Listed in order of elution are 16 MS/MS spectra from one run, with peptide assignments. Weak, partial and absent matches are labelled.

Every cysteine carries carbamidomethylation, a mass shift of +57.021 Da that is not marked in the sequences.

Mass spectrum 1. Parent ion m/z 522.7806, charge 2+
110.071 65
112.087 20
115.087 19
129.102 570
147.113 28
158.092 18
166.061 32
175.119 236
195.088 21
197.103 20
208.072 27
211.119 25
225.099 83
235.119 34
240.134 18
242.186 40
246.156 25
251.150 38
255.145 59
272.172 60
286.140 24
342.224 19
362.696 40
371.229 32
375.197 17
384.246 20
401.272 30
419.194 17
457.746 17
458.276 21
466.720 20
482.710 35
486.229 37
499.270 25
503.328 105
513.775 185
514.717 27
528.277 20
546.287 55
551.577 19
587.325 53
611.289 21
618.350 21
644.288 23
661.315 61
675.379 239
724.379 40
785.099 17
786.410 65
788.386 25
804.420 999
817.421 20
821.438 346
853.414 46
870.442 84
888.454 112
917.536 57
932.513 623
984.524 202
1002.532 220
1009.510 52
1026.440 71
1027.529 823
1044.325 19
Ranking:
- ARRDEIER	80%
Measured neutral mass: 1043.547 Da
Marked peaks: immonium R-17 112.087, y1-17 158.092, y1 175.119, b2-17 211.119, b3 384.246, b4 499.270, precursor-18^2+ 513.775, y4-18 528.277, y4 546.287, b5-17 611.289, y5-17 644.288, y5 661.315, b6-17 724.379, y6 817.421, b7-17 853.414, b7 870.442

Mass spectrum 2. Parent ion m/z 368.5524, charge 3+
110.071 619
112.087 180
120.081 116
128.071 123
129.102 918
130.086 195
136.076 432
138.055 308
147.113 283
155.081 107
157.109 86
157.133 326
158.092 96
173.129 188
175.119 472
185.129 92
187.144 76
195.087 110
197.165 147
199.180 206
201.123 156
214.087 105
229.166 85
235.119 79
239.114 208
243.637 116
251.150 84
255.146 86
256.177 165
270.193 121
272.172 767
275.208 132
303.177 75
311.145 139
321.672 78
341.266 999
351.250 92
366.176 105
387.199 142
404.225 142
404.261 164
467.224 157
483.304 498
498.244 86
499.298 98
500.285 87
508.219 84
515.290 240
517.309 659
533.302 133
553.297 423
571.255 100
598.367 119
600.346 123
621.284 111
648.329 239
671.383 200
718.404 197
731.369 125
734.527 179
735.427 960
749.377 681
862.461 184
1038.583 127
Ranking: not identified
Measured neutral mass: 1102.635 Da

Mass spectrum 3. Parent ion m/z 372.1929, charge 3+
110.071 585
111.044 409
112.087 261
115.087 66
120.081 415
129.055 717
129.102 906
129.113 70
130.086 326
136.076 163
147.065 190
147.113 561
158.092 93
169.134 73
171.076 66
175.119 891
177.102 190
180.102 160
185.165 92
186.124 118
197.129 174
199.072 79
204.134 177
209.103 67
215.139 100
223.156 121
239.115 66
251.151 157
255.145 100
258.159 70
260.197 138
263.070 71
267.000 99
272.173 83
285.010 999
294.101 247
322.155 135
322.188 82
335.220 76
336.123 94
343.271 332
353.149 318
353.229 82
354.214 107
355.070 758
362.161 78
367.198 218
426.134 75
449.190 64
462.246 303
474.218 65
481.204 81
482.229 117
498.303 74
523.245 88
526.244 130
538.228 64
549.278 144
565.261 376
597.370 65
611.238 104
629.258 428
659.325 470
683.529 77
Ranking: no reliable match
Measured neutral mass: 1113.557 Da

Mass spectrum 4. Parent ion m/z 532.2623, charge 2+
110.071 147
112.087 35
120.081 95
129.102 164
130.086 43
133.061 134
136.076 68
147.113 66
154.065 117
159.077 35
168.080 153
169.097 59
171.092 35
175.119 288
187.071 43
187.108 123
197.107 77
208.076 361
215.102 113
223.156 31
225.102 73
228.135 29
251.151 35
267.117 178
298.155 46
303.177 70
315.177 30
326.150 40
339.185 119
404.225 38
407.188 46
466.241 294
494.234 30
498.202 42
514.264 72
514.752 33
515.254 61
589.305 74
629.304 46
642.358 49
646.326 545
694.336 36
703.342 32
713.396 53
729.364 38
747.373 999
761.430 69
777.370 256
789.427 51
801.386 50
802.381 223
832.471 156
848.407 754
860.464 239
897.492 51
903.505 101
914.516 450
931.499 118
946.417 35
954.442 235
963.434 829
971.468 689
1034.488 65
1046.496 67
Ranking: unassigned
Measured neutral mass: 1062.510 Da

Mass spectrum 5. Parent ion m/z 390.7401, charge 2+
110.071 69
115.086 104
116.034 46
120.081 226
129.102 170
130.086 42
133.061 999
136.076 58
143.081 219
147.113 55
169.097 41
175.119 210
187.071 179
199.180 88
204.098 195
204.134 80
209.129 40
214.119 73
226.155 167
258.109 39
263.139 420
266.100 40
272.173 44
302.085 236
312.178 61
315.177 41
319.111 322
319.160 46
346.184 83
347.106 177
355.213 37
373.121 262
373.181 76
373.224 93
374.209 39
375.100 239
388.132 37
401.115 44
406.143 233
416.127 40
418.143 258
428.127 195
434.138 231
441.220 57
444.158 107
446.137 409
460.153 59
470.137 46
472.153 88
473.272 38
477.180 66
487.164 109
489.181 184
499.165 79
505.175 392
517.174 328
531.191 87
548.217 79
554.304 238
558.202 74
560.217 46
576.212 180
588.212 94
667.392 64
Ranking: no reliable match
Measured neutral mass: 779.466 Da

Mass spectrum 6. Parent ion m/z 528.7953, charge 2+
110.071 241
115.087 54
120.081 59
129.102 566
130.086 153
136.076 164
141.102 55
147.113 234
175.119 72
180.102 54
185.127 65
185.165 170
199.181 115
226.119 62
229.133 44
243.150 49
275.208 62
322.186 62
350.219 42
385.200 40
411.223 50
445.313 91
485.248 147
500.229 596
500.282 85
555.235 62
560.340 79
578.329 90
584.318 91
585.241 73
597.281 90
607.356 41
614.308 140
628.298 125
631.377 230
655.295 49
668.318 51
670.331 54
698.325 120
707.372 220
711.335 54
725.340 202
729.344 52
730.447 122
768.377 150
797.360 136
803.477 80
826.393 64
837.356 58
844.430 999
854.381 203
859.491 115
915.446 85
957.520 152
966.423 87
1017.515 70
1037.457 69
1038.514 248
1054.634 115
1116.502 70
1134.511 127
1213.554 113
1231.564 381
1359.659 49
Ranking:
- VIHENFGLK	99%
Measured neutral mass: 1055.576 Da | Stretches of unproven order: N5-L8
Marked peaks: immonium H 110.071, immonium F 120.081, y1-18 129.102, y1-17 130.086, y1 147.113, a2 185.165, b3 350.219, y5 578.329, y6 707.372, y7 844.430, y8 957.520

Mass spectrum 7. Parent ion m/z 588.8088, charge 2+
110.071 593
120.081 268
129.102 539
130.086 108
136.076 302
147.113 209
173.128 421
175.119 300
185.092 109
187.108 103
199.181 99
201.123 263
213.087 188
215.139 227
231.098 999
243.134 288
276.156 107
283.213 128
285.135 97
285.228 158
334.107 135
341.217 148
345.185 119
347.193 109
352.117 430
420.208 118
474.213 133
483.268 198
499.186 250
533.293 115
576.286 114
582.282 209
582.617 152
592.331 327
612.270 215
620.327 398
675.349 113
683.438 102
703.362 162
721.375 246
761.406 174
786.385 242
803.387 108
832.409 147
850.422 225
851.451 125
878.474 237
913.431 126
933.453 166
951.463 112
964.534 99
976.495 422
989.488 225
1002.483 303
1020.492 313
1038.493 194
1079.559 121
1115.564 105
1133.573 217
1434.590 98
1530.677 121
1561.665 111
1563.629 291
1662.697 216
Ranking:
- SLSQDIIGESK	90%
Measured neutral mass: 1175.603 Da | Stretches of unproven order: S1-L2, S3-Q4, D5-I6, G8-S10
Marked peaks: y1-18 129.102, y1-17 130.086, y1 147.113, a2 173.128, b2 201.123, y4 420.208, y5 533.293, y7 761.406, y9 976.495

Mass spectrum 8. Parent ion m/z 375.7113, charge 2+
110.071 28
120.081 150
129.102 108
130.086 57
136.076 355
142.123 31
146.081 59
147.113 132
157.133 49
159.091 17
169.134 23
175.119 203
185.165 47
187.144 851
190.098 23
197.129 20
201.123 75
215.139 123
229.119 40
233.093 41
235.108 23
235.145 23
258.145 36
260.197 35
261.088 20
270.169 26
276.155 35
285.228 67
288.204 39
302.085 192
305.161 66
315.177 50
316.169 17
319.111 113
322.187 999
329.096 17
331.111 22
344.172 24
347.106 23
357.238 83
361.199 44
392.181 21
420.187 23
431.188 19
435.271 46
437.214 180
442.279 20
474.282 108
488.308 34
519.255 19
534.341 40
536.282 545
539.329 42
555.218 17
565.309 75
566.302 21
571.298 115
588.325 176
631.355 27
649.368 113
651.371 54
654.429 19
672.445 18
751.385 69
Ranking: none found
Measured neutral mass: 749.408 Da

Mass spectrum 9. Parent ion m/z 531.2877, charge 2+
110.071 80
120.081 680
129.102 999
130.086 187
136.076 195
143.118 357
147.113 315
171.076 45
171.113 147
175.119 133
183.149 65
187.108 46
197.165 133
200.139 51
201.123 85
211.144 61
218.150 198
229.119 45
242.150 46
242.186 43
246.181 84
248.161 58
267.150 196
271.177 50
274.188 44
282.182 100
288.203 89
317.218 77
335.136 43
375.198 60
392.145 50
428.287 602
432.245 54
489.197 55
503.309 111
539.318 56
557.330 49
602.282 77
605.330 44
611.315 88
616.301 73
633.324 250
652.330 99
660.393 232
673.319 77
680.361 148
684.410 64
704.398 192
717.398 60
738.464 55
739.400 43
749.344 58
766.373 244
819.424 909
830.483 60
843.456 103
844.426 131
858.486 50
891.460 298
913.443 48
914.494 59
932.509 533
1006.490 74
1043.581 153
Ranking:
- GIACGLEITK	80%
Measured neutral mass: 1060.561 Da
Marked peaks: y1-18 129.102, y1-17 130.086, a2 143.118, y1 147.113, b2 171.113, b3 242.150, y2 248.161, y6 660.393, y8 891.460
Apparently also in the isolation window: KIDFEPLAK (2+), giving y2 218.150, b2 242.186, y4 428.287, y5 557.330, b5 633.324, y6 704.398, y7 819.424, b7 843.456, b8 914.494, y8 932.509

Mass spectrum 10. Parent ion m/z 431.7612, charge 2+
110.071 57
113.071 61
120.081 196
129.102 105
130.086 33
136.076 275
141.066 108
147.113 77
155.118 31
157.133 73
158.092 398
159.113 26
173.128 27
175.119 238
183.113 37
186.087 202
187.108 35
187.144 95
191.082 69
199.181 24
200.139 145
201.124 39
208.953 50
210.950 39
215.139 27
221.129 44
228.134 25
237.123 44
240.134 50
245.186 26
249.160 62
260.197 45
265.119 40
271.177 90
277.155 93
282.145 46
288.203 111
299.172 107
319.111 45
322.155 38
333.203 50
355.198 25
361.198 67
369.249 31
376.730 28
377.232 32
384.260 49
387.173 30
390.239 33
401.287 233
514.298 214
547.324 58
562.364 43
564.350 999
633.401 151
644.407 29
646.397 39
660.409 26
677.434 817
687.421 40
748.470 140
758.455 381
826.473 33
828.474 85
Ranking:
- NALYLIR	98%
Measured neutral mass: 861.508 Da | Stretches of unproven order: none
Marked peaks: immonium Y 136.076, a2 158.092, y1 175.119, b2 186.087, internal LY-28 249.160, a3 271.177, internal LY 277.155, b3-17 282.145, y2 288.203, b3 299.172, y3-17 384.260, internal LYL 390.239, y3 401.287, y4-17 547.324, y4 564.350, y5-17 660.409, y5 677.434, y6 748.470

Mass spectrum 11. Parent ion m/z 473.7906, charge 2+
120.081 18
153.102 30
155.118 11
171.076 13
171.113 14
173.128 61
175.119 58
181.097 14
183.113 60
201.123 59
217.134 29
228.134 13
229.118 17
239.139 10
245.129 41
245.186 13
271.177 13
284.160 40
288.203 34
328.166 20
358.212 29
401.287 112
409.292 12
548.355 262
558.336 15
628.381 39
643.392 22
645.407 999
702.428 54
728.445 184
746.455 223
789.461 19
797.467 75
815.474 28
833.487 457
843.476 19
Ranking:
- ISTPFILR	99%
Measured neutral mass: 945.567 Da | Stretches of unproven order: none
Marked peaks: immonium F 120.081, a2 173.128, y1 175.119, b2-18 183.113, b2 201.123, internal PF-28 217.134, internal PF 245.129, y2-17 271.177, b3-18 284.160, y2 288.203, internal PFI 358.212, y3 401.287, y4 548.355, y5-17 628.381, y5 645.407, y6-18 728.445, y6 746.455, y7-18 815.474, y7 833.487

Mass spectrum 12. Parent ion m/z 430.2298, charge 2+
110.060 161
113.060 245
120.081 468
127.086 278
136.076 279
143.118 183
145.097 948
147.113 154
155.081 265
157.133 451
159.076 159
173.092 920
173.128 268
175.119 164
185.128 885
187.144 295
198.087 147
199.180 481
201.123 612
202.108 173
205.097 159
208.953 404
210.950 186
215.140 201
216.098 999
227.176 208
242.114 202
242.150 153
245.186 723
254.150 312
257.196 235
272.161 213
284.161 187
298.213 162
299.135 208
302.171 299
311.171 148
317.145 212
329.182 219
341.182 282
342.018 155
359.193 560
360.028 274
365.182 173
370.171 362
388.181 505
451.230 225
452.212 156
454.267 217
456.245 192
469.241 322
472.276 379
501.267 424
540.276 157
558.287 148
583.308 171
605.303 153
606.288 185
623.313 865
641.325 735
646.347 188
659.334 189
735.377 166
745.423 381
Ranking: none found
Measured neutral mass: 858.445 Da

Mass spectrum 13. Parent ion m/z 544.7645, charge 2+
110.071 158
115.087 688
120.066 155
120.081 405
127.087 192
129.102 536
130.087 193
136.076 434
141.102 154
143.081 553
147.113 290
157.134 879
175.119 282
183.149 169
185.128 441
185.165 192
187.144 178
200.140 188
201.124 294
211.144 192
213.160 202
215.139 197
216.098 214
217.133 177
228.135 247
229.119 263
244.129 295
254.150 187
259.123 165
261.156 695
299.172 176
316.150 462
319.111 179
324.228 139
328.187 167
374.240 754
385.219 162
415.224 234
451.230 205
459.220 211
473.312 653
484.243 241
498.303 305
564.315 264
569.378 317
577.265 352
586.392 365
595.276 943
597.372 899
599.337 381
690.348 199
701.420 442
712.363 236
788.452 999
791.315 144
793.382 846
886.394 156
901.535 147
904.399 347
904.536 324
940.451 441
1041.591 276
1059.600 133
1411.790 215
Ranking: unknown
Measured neutral mass: 1087.514 Da

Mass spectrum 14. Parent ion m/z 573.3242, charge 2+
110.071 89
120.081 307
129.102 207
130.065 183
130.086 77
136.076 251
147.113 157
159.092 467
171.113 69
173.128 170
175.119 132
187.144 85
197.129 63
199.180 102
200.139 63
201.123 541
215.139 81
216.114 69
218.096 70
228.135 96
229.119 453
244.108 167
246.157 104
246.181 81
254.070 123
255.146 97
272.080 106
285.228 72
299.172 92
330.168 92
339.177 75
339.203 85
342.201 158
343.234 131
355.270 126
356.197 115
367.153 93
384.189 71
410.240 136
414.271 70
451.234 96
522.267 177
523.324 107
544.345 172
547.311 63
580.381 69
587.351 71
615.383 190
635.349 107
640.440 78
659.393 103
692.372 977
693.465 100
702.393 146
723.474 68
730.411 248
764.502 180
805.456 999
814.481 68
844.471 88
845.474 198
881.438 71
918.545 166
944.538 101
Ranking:
- NMIM(+15.99)ILAPVK	85%
Measured neutral mass: 1144.634 Da | Stretches of unproven order: N1-M4
Marked peaks: y1-18 129.102, y1-17 130.086, y1 147.113, a2 218.096, y2 246.181, y3 343.234, y4 414.271, y6 640.440, y7-64 723.474

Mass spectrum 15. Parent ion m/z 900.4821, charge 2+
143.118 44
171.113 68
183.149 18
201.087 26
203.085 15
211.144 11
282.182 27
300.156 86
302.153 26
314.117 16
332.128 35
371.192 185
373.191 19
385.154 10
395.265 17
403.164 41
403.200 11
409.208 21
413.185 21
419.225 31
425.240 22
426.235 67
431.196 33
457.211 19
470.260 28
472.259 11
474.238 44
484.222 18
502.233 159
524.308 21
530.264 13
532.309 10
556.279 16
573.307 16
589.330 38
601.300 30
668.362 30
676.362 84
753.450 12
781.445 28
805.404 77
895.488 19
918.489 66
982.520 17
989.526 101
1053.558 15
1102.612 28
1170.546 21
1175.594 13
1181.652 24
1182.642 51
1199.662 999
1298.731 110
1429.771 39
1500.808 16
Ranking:
- AVEAMVPIAIESGINSAK	99%
Measured neutral mass: 1798.950 Da | Stretches of unproven order: A1-V2, N15-K18
Marked peaks: a2 143.118, b2 171.113, internal PI-28 183.149, internal EA 201.087, internal AM 203.085, internal PI 211.144, internal PIA 282.182, b3 300.156, internal AMV 302.153, internal EAM-18 314.117, internal EAM 332.128, b4 371.192, internal PIAI 395.265, y4 419.225, internal VEAM 431.196, a5 474.238, b5-18 484.222, b5 502.233, internal PIAIE 524.308, y5 532.309, a6 573.307, y6 589.330, b6 601.300, y7 676.362, y8 805.404, y9 918.489, y10 989.526, y11 1102.612, y12-18 1181.652, y12-17 1182.642, y12 1199.662, y13 1298.731, y14 1429.771, y15 1500.808

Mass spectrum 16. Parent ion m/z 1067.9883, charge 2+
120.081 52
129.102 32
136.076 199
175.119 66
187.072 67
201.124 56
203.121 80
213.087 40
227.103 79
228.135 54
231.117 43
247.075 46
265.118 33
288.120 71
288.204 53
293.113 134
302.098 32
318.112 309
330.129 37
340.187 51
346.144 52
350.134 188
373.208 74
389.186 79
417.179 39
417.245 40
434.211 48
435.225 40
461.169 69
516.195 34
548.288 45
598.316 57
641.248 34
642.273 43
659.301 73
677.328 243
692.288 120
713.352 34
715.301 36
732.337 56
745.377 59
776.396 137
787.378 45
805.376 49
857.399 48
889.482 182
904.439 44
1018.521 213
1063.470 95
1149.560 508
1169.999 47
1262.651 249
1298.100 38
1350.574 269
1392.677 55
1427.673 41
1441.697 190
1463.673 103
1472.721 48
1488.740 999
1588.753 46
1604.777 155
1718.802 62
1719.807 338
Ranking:
- ADMVDDPELMELVEMEIR	99%
Measured neutral mass: 2133.962 Da | Stretches of unproven order: A1-D2, P7-E8
Marked peaks: y1 175.119, b2 187.072, internal MV-28 203.121, internal DP 213.087, internal PE 227.103, internal MV 231.117, internal DM 247.075, y2 288.204, b3 318.112, internal VDD 330.129, internal PEL 340.187, internal DMV 346.144, a4 389.186, b4 417.179, y3 417.245, internal DMVD 461.169, y4 548.288, y5 677.328, internal PELMEL 713.352, y6 776.396, y7 889.482, y8 1018.521, y9 1149.560, y10 1262.651, y12 1488.740, y14 1718.802

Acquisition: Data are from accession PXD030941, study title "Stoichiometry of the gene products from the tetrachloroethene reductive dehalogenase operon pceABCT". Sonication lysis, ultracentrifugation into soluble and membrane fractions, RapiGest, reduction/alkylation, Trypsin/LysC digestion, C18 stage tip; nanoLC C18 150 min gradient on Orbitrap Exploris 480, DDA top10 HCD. The proteins underwent trypsin digestion. For these measurements the instrument was Orbitrap Exploris 480.